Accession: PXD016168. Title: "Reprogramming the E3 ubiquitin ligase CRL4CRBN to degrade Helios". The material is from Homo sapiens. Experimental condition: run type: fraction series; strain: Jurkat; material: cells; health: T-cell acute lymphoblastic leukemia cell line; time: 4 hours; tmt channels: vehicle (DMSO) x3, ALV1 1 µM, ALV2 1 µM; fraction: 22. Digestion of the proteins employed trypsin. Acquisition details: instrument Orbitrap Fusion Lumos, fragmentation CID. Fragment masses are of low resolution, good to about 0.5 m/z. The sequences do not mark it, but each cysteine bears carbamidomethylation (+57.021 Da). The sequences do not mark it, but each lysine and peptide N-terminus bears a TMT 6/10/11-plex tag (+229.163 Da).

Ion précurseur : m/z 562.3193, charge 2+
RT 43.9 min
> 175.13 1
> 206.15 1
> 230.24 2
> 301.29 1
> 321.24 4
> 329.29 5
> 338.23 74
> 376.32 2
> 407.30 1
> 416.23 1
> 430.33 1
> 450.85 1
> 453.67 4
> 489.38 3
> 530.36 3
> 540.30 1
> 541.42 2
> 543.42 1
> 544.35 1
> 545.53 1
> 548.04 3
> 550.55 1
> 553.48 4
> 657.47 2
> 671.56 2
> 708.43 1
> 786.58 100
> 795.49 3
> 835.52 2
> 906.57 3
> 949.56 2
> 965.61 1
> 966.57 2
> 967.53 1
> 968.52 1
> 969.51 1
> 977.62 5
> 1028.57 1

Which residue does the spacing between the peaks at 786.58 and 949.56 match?
Measured gap 162.98 versus residue mass 163.06: a match to tyrosine (Y).

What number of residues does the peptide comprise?
Number of residues: 7.

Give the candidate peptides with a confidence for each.
VTLQDYR
How sure: 99%

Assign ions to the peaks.
b5 786.58; y2 338.23; b1 329.29; parent-H2O 2+ 553.48; y2-NH3 321.24; y6 795.49; b4 671.56; b6 949.56; y1 175.13

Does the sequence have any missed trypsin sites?
No missed cleavages.

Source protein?
Abscission/NoCut checkpoint regulator (ZFYVE19, Q96K21), residues 344 to 350.

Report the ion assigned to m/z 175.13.
The peak at m/z 175.13 is the ion y1, which here means the last residue (R), charge 1+.